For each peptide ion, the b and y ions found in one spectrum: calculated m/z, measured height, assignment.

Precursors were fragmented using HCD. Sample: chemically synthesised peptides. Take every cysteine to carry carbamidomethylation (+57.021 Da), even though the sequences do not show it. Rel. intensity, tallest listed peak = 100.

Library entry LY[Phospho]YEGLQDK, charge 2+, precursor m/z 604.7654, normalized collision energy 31
(147.113 15)[y1] (262.140 21)[y2] (357.121 97)[b2] (390.198 15)[y3] (503.282 5)[y4] (520.184 17)[b3] (560.304 43)[y5] (649.227 6)[b4]
(689.346 29)[y6] (706.248 9)[b5] (819.332 3)[b6] (852.410 100)[y7] (1095.439 57)[y8]

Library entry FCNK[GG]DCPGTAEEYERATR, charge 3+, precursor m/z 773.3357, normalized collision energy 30
(175.119 8)[y1] (308.106 19)[b2] (398.209 3)[y6^2+] (422.149 5)[b3] (462.730 7)[y7^2+] (562.770 5)[y9^2+] (641.805 8)[y11^2+] (664.287 5)[b4]
(690.331 79)[y12^2+] (762.298 5)[b12^2+] (770.346 93)[y13^2+] (779.314 4)[b5] (827.860 100)[y14^2+] (948.929 53)[y15^2+] (1005.950 82)[y16^2+] (1085.966 7)[y17^2+]

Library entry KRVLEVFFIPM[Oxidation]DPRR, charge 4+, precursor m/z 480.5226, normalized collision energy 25
(214.640 67)[y3^2+] (313.703 11)[b5^2+] (363.237 28)[b6^2+] (394.198 61)[y6^2+] (398.874 22)[y9^3+] (428.273 11)[y3] (436.771 22)[b7^2+] (450.740 33)[y7^2+]
(510.305 11)[b8^2+] (524.274 100)[y8^2+] (566.847 6)[b9^2+] (597.808 50)[y9^2+] (626.398 11)[b5] (647.342 11)[y10^2+] (725.467 11)[b6] (746.405 11)[b12^2+]

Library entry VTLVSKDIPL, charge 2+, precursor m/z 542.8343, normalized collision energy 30
(201.123 36)[b2] (229.155 100)[y2] (314.207 7)[b3] (413.276 5)[b4] (442.776 3)[y8^2+] (500.308 2)[b5] (585.361 4)[y5] (628.403 5)[b6]
(672.393 26)[y6] (743.430 18)[b7] (771.461 22)[y7] (856.514 28)[b8] (884.545 20)[y8] (985.593 4)[y9]

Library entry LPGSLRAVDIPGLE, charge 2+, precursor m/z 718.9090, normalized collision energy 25
(148.060 9)[y1] (211.144 2)[b2] (261.145 7)[y2] (268.166 10)[b3] (318.166 2)[y3] (415.219 100)[y4] (455.261 4)[b9^2+] (511.803 4)[b10^2+]
(528.303 5)[y5] (560.330 4)[b11^2+] (588.840 36)[b12^2+] (645.382 25)[b13^2+] (662.367 8)[y13^2+] (794.488 4)[b8] (909.515 22)[b9] (969.536 1)[y9]
(1022.599 75)[b10] (1176.674 12)[b12] (1226.674 2)[y12] (1289.758 3)[b13]

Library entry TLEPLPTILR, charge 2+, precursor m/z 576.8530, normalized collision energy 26
(175.119 7)[y1] (215.139 100)[b2] (288.203 6)[y2] (300.197 20)[y5^2+] (344.182 45)[b3] (356.739 4)[y6^2+] (401.287 3)[y3] (405.266 19)[y7^2+]
(469.787 4)[y8^2+] (502.335 2)[y4] (554.318 3)[b5] (599.388 40)[y5] (809.524 82)[y7] (938.567 17)[y8]

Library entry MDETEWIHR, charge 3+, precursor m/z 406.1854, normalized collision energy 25
(156.593 3)[y2^2+] (175.119 28)[y1] (213.135 4)[y3^2+] (247.075 21)[b2] (306.174 11)[y4^2+] (312.178 68)[y2] (370.696 5)[y5^2+] (376.117 4)[b3]
(421.219 38)[y6^2+] (425.262 53)[y3] (477.165 2)[b4] (485.741 20)[y7^2+] (543.254 100)[y8^2+] (606.208 3)[b5] (611.341 63)[y4] (740.384 33)[y5]
(792.287 2)[b6] (841.432 33)[y6]

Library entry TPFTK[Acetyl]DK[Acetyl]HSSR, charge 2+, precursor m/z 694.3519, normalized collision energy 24
(175.119 19)[y1] (199.108 16)[b2] (262.151 8)[y2] (346.176 19)[b3] (349.183 27)[y3] (447.224 9)[b4] (471.244 2)[y7^2+] (486.242 23)[y4]
(521.767 21)[y8^2+] (595.302 98)[y9^2+] (617.329 8)[b5] (643.828 100)[y10^2+] (656.347 23)[y5] (732.356 17)[b6] (771.374 33)[y6] (902.462 9)[b7]
(941.480 27)[y7] (1039.521 13)[b8] (1042.528 35)[y8] (1126.553 4)[b9] (1189.596 29)[y9] (1213.585 9)[b10]

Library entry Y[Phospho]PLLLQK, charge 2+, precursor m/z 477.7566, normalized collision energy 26
(147.113 19)[y1] (275.171 16)[y2] (307.715 3)[y5^2+] (341.090 40)[b2] (356.242 100)[y6^2+] (388.255 57)[y3] (454.174 29)[b3] (501.340 59)[y4]
(567.258 20)[b4] (614.424 63)[y5] (680.342 9)[b5] (711.476 37)[y6] (808.400 7)[b6]

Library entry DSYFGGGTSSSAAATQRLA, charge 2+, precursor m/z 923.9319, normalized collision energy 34
(203.066 21)[b2] (203.139 2)[y2] (359.240 37)[y3] (366.130 51)[b3] (487.299 35)[y4] (513.198 9)[b4] (588.346 88)[y5] (627.241 5)[b6]
(659.383 86)[y6] (684.262 5)[b7] (730.421 82)[y7] (741.371 4)[y16^2+] (801.458 49)[y8] (866.418 5)[y18^2+] (888.490 65)[y9] (975.522 67)[y10]
(1062.554 82)[y11] (1163.601 32)[y12] (1220.623 33)[y13] (1277.644 46)[y14] (1334.666 100)[y15] (1481.734 14)[y16]

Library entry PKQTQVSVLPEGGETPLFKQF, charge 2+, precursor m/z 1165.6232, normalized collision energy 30
(226.155 26)[b2] (294.145 12)[y2] (354.214 27)[b3] (422.240 37)[y3] (455.261 8)[b4] (569.308 13)[y4] (583.320 23)[b5] (682.388 62)[b6]
(769.420 17)[b7] (776.404 4)[b15^2+] (779.445 50)[y6] (868.489 52)[b8] (880.493 11)[y7] (981.573 100)[b9] (1019.054 5)[b19^2+] (1066.557 4)[y9]
(1083.084 8)[b20^2+] (1117.097 4)[y20^2+] (1123.578 11)[y10] (1207.668 10)[b11] (1252.621 5)[y11] (1349.674 82)[y12] (1450.754 8)[b14] (1462.758 24)[y13]
(1551.801 10)[b15] (1561.826 4)[y14] (1648.854 20)[y15]

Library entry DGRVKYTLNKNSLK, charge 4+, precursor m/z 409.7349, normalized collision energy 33
(147.113 100)[y1] (165.082 2)[b3^2+] (173.056 4)[b2] (197.127 6)[y5^3+] (214.616 2)[b4^2+] (231.140 1)[y4^2+] (260.197 32)[y2] (278.664 7)[b5^2+]
(295.187 8)[y5^2+] (329.157 72)[b3] (347.229 55)[y3] (352.208 10)[y6^2+] (360.195 40)[b6^2+] (360.873 1)[y9^3+] (392.556 4)[b10^3+] (408.751 19)[y7^2+]
(410.719 22)[b7^2+] (428.225 32)[b4] (430.570 5)[b11^3+] (459.274 31)[y8^2+] (459.581 5)[b12^3+] (461.272 57)[y4] (467.261 11)[b8^2+] (497.276 2)[b13^3+]
(507.635 5)[y13^3+] (524.283 6)[b9^2+] (540.806 15)[y9^2+] (556.320 65)[b5] (588.330 7)[b10^2+] (589.367 19)[y5] (604.854 2)[y10^2+] (645.352 3)[b11^2+]
(688.868 3)[b12^2+] (703.410 24)[y6] (719.383 9)[b6] (816.494 8)[y7] (820.431 6)[b7] (933.515 3)[b8] (1047.558 2)[b9]

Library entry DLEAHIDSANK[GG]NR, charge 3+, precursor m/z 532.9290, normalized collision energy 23
(175.119 2)[y1] (229.118 26)[b2] (266.154 4)[y3^2+] (289.162 12)[y2] (323.175 14)[y4^2+] (358.161 5)[b3] (358.694 4)[y5^2+] (402.210 13)[y6^2+]
(429.198 3)[b4] (441.204 4)[b8^2+] (516.265 3)[y8^2+] (531.300 13)[y3] (533.744 3)[b10^2+] (566.257 4)[b5] (584.794 16)[y9^2+] (620.313 35)[y10^2+]
(645.343 22)[y4] (654.813 7)[b11^2+] (679.341 2)[b6] (684.834 100)[y11^2+] (794.368 10)[b7] (803.412 4)[y6] (881.400 9)[b8] (918.439 3)[y7]
(952.437 5)[b9] (1031.523 2)[y8] (1066.480 2)[b10]